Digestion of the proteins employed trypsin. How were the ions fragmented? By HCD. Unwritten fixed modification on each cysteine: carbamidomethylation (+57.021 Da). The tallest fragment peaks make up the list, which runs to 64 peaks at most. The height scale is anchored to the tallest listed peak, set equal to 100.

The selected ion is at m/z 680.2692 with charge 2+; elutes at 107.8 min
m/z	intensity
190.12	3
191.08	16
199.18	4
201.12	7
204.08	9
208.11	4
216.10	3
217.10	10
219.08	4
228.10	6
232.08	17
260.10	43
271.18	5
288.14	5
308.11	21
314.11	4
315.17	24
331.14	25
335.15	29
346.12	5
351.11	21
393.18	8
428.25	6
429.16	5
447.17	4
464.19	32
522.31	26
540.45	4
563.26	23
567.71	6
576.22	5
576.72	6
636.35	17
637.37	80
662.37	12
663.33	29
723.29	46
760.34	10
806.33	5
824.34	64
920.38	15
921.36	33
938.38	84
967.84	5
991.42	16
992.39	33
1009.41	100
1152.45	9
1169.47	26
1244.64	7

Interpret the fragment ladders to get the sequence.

The 2+ precursor at m/z 680.2692 corresponds to a neutral mass of 1358.524 Da.

y series read C-terminus first; origin at water plus a proton (19.018):
y2 335.15: +316.13 = maybe C(+57.02) + R; order not shown
y3 464.19: +129.04 = E
y4 563.26: +99.07 = V
y5 723.29: +160.03 = C(+57.02)
y6 824.34: +101.05 = T
y7 938.38: +114.04 = N
y8 1009.41: +71.03 = A
Remaining mass between the last y ion and MH+: 350.12 = residues left unassigned

For the b series, read from the N-terminus and start from a proton (1.007):
b1 191.08: +190.07 = F with the terminal +43.01
b2 351.11: +160.03 = C(+57.02)

The steps fix (+43.01)-FCANTCVE{316.13}, where a mass stands for residues that they leave open.

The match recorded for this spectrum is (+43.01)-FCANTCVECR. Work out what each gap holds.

C(+57.02)R accounts for the 316.13 gap (calc. 316.132).
Its calculated mass is 1358.517 Da, and the precursor gives 1358.524.

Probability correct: 0.99
Peak identities:
191.08,b1
204.08,internal CA-CO
216.10,internal NT
232.08,internal CA
335.15,y2
346.12,internal CAN
351.11,b2
447.17,y3-NH3
464.19,y3
563.26,y4
576.22,y9-H2O^2
576.72,y9-NH3^2
723.29,y5
806.33,y6-H2O
824.34,y6
920.38,y7-H2O
921.36,y7-NH3
938.38,y7
991.42,y8-H2O
992.39,y8-NH3
1009.41,y8